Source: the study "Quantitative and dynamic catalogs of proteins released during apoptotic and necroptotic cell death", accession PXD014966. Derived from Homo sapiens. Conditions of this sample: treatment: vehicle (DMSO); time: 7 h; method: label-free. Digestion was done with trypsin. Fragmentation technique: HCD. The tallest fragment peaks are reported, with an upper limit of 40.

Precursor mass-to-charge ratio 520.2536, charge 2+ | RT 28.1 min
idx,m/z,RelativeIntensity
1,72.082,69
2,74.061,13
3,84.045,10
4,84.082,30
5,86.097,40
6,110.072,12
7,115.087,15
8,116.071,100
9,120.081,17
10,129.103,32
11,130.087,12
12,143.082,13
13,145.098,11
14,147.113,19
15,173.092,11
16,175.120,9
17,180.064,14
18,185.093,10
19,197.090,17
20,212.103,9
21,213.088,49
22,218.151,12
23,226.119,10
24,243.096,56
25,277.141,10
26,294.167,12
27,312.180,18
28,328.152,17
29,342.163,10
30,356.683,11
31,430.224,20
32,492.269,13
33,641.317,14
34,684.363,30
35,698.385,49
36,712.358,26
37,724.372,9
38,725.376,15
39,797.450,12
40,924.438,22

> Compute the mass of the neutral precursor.
With 1.00728 as the proton mass, (m/z − 1.00728) × 2 = 1038.493 Da.

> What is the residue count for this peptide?
9 residues long.

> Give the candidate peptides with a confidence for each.
1. RIC(cam)PNAPDP (prob. 95%)

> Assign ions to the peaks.
86.097 = Imm-L/I; 116.071 = y_1; 213.088 = y_2-H2O; 328.152 = y_3; 356.683 = b_6 2+; 430.224 = b_3; 641.317 = b_5; 684.363 = a_6; 712.358 = b_6; 924.438 = b_8

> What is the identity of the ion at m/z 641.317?
The peak at m/z 641.317 comes from b_5, that is, the first 5 residues (RICPN), charge 1+.

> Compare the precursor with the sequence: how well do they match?
Theoretical m/z = 520.2531, thus error = +0.9 ppm.